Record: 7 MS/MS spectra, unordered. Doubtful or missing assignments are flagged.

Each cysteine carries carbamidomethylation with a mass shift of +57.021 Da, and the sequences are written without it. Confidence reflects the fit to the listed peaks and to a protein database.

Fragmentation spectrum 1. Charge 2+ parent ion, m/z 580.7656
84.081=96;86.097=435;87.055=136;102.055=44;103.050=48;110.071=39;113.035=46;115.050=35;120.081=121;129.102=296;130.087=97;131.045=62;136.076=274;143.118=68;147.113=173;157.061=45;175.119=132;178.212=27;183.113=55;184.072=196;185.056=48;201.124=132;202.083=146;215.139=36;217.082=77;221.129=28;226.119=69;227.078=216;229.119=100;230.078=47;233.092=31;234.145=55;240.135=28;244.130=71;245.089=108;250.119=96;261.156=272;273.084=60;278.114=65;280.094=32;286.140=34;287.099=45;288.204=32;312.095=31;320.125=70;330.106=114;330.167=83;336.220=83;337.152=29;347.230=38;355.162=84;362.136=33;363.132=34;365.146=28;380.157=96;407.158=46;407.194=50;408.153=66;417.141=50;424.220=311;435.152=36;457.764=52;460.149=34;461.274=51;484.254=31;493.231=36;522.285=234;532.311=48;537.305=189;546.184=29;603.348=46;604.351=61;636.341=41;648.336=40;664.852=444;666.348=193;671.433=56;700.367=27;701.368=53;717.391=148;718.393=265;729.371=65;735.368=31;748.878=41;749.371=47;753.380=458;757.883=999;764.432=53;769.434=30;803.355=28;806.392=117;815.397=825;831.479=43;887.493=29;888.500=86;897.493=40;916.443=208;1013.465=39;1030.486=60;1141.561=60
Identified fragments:
| m/z | ion |
|---|---|
| 147.113 | y1+ +K |
| 261.156 | y2+ +N |
| 424.220 | y3+ +Y |
| 537.305 | y4+ +I |
| 666.348 | y5+ +E |
| 753.380 | y6+ +S |
| 916.443 | y7+ +Y |
| 1030.486 | y8+ +N |
| 407.158 | b3+ +[Acetyl]-SNY |
| 129.102 | y1-H2O+ |
| 130.087 | y1-NH3+ |
| 244.130 | y2-NH3+ |
| 407.194 | y3-NH3+ |
| 648.336 | y5-H2O+ |
| 735.368 | y6-H2O+ |
| 1013.465 | y8-NH3+ |
| 102.055 | a1+ |
| 330.167 | int. SEI |
| 365.146 | int. NYS |
| 493.231 | int. YSEI |
| 84.081 | imm. K-NH3 |
| 86.097 | imm. L/I |
| 87.055 | imm. N |
| 136.076 | imm. Y |
Assignment: [Acetyl]-SNYSEIYNK with an M+1 precursor (85%)

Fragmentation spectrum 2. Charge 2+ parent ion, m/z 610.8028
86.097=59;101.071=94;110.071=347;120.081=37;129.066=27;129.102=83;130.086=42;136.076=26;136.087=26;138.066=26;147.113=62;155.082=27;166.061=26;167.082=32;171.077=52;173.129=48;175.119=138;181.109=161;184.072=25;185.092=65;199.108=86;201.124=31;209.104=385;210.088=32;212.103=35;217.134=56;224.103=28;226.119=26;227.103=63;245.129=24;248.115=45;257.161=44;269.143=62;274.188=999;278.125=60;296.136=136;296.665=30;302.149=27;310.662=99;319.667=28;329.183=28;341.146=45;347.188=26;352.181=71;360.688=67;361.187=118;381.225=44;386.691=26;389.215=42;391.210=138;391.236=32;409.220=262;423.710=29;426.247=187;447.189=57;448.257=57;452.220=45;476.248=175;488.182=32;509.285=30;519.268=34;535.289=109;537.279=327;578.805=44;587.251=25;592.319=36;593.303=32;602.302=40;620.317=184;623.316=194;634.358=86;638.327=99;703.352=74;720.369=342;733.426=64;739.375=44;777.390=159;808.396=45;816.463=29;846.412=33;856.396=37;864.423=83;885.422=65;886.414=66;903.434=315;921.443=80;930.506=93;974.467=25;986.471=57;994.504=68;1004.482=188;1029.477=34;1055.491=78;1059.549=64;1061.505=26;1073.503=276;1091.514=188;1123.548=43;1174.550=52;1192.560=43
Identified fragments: no assignments
Assignment: no confident match

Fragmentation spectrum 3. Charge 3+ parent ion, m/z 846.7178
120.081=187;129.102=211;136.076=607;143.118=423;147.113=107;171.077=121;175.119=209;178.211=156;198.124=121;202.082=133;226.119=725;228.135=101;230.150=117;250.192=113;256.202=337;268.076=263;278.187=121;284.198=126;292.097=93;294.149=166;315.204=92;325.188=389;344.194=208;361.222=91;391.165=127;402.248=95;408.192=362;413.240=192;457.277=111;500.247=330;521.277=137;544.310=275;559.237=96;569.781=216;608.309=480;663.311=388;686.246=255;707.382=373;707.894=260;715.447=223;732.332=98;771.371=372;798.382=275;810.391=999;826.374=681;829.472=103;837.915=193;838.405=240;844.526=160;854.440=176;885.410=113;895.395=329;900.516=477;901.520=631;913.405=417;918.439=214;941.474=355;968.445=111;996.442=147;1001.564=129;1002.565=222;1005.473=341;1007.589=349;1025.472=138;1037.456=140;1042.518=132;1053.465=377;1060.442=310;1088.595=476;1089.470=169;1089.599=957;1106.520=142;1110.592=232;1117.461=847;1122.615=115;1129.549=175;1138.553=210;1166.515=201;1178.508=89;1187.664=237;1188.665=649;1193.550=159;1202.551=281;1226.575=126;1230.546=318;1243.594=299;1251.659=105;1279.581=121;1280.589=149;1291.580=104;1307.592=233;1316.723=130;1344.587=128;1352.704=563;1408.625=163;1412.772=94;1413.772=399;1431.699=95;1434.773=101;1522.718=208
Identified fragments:
| m/z | ion |
|---|---|
| 147.113 | y1+ +K |
| 294.149 | y2+ +M[Oxidation] |
| 408.192 | y3+ +N |
| 521.277 | y4+ +L |
| 608.309 | y5+ +S |
| 771.371 | y6+ +Y |
| 918.439 | y7+ +F |
| 1005.473 | y8+ +S |
| 1106.520 | y9+ +T |
| 1193.550 | y10+ +S |
| 1307.592 | y11+ +N |
| 500.247 | b4+ |
| 663.311 | b5+ +Y |
| 826.374 | b6+ +Y |
| 913.405 | b7+ +S |
| 1060.442 | b8+ +M[Oxidation] |
| 1117.461 | b9+ +G |
| 559.237 | b9++ |
| 1230.546 | b10+ +I |
| 1344.587 | b11+ +N |
| 129.102 | y1-H2O+ |
| 230.150 | y2-CH4SO+ |
| 344.194 | y3-CH4SO+ |
| 391.165 | y3-NH3+ |
| 457.277 | y4-CH4SO+ |
| 544.310 | y5-CH4SO+ |
| 707.382 | y6-CH4SO+ |
| 854.440 | y7-CH4SO+ |
| 941.474 | y8-CH4SO+ |
| 1042.518 | y9-CH4SO+ |
| 1129.549 | y10-CH4SO+ |
| 1243.594 | y11-CH4SO+ |
| 895.395 | b7-H2O+ |
| 996.442 | b8-CH4SO+ |
| 1053.465 | b9-CH4SO+ |
| 1280.589 | b11-CH4SO+ |
| 798.382 | a6+ |
| 885.410 | a7+ |
| 1089.470 | a9+ |
| 1202.551 | a10+ |
| 292.097 | int. SM[Oxidation]G |
| 120.081 | imm. F |
| 136.076 | imm. Y |
Assignment: LRDDYYSM[Oxidation]GINSTSFYSLNM[Oxidation]K with an M+1 precursor (99%)

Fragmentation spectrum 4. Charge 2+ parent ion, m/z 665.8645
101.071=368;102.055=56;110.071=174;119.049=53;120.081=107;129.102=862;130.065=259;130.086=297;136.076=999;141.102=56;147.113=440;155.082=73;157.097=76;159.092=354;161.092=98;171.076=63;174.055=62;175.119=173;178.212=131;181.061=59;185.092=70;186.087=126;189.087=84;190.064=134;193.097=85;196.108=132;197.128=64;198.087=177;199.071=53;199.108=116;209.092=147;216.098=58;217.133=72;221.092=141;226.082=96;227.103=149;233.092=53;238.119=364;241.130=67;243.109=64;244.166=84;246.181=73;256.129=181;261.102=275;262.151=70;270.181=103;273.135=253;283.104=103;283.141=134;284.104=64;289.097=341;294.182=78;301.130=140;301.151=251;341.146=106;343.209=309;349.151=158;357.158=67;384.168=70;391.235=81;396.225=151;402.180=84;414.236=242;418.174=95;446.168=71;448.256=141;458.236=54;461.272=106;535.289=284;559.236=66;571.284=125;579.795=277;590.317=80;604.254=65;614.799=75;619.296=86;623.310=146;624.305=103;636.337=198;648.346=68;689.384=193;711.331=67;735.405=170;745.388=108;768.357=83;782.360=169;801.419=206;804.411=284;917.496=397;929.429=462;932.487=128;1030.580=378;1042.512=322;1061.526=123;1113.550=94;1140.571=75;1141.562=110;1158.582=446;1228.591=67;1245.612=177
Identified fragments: no assignments
Assignment: no peptide assigned

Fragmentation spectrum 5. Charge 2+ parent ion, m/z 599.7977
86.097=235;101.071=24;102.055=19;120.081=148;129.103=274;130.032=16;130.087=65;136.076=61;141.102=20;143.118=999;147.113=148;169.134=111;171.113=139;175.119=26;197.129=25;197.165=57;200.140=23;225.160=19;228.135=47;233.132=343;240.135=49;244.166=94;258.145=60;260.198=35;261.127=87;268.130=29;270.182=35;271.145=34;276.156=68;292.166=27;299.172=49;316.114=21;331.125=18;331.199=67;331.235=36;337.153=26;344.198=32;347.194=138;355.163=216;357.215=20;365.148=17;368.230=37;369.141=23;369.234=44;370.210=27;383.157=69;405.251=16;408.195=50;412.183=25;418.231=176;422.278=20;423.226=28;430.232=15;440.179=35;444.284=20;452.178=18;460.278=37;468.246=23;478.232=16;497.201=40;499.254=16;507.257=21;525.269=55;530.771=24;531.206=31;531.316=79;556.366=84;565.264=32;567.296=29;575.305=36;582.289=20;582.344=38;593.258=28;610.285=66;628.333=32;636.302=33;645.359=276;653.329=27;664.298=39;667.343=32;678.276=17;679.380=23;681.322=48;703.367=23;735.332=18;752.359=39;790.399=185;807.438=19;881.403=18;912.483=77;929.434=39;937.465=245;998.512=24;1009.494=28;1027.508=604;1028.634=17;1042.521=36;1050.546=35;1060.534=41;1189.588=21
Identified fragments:
| m/z | ion |
|---|---|
| 147.113 | y1+ +K |
| 260.198 | y2+ +L |
| 331.235 | y3+ +A |
| 460.278 | y4+ +E |
| 575.305 | y5+ +D |
| 703.367 | y6+ +Q |
| 790.399 | y7+ +S |
| 937.465 | y8+ +F |
| 1050.546 | y9+ +L |
| 261.127 | b2+ +M[Oxidation]L |
| 408.195 | b3+ +F |
| 129.103 | y1-H2O+ |
| 130.087 | y1-NH3+ |
| 197.129 | b2-CH4SO+ |
| 344.198 | b3-CH4SO+ |
| 233.132 | a2+ |
| 567.296 | prec-CH4SO++ |
| 316.114 | int. DEA |
| 331.125 | int. SQD |
| 86.097 | imm. L/I |
| 101.071 | imm. Q |
| 102.055 | imm. E |
| 120.081 | imm. F |
Assignment: M[Oxidation]LFSQDEALK with an M+1 precursor (99%)

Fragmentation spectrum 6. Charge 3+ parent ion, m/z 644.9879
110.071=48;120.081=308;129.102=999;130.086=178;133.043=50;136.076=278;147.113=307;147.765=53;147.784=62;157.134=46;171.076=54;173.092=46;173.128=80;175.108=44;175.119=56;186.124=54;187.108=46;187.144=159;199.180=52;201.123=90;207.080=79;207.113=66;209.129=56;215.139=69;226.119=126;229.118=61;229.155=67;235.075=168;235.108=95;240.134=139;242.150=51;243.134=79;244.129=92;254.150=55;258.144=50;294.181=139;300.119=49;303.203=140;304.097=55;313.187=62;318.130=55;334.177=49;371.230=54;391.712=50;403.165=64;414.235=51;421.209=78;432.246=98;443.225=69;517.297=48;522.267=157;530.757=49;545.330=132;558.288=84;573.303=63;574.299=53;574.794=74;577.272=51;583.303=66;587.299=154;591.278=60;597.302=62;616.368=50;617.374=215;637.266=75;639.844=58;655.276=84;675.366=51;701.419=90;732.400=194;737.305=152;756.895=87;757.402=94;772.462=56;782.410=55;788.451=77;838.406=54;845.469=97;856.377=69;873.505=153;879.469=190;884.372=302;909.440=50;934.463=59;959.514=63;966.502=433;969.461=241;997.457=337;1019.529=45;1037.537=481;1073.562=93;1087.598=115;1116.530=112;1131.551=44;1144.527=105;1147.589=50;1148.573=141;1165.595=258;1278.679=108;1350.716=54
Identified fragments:
| m/z | ion |
|---|---|
| 147.113 | y1+ +K |
| 617.374 | y5+ |
| 732.400 | y6+ +D |
| 879.469 | y7+ +F |
| 966.502 | y8+ +S |
| 1037.537 | y9+ +A |
| 1165.595 | y10+ +Q |
| 583.303 | y10++ |
| 1278.679 | y11+ +I |
| 639.844 | y11++ |
| 675.366 | y12++ +A |
| 756.895 | y13++ +Y |
| 235.075 | b2+ +M[Oxidation]S |
| 655.276 | b6+ |
| 129.102 | y1-H2O+ |
| 130.086 | y1-NH3+ |
| 1019.529 | y9-H2O+ |
| 1147.589 | y10-H2O+ |
| 1148.573 | y10-NH3+ |
| 574.299 | y10-H2O++ |
| 574.794 | y10-NH3++ |
| 171.076 | b2-CH4SO+ |
| 304.097 | b3-H2O+ |
| 403.165 | b4-H2O+ |
| 591.278 | b6-CH4SO+ |
| 637.266 | b6-H2O+ |
| 207.080 | a2+ |
| 313.187 | int. AIQ |
| 334.177 | int. VYA |
| 421.209 | int. SVYA |
| 120.081 | imm. F |
| 136.076 | imm. Y |
| 757.402 | y13++ isotope |
Assignment: M[Oxidation]SSVYAIQASFDSNLRK (99%)

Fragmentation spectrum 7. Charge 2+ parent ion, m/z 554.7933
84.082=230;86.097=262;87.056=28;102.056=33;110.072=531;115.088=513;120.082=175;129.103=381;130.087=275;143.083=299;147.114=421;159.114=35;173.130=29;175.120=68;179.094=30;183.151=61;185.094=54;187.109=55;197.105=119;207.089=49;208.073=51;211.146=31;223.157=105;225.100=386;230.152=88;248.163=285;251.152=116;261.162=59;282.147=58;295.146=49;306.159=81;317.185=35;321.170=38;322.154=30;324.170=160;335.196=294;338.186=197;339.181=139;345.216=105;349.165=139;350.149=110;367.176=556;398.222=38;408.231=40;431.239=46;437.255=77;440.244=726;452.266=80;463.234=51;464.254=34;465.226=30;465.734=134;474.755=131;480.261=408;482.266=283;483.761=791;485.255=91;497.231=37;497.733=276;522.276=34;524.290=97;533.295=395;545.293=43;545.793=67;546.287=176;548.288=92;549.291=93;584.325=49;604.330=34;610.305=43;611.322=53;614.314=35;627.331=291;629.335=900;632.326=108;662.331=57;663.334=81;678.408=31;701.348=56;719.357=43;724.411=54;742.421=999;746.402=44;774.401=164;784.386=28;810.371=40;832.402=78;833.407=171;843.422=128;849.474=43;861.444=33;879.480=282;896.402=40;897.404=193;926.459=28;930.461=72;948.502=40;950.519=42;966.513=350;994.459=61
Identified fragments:
| m/z | ion |
|---|---|
| 147.114 | y1+ +K |
| 248.163 | y2+ +T |
| 335.196 | y3+ +S |
| 482.266 | y4+ +F |
| 629.335 | y5+ +F |
| 742.421 | y6+ +I |
| 879.480 | y7+ +H |
| 440.244 | y7++ |
| 966.513 | y8+ +S |
| 483.761 | y8++ |
| 129.103 | y1-H2O+ |
| 130.087 | y1-NH3+ |
| 230.152 | y2-H2O+ |
| 317.185 | y3-H2O+ |
| 464.254 | y4-H2O+ |
| 611.322 | y5-H2O+ |
| 724.411 | y6-H2O+ |
| 431.239 | y7-H2O++ |
| 948.502 | y8-H2O+ |
| 474.755 | y8-H2O++ |
| 338.186 | a3+ |
| 545.293 | prec-H2O++ |
| 545.793 | prec-NH3++ |
| 197.105 | int. SH-CO |
| 207.089 | int. SH-H2O |
| 223.157 | int. HI-CO |
| 225.100 | int. SH |
| 251.152 | int. HI |
| 261.162 | int. IF |
| 295.146 | int. FF |
| 398.222 | int. HIF |
| 408.231 | int. IFF |
| 485.255 | int. SHIF |
| 84.082 | imm. K-NH3 |
| 86.097 | imm. L/I |
| 110.072 | imm. H |
| 120.082 | imm. F |
| 546.287 | prec-NH3++ isotope |
Assignment: [Acetyl]-VSHIFFSTK with an M+1 precursor (90%)

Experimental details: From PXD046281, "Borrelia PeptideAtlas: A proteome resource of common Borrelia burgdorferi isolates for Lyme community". The sample analysed here came from Borreliella burgdorferi.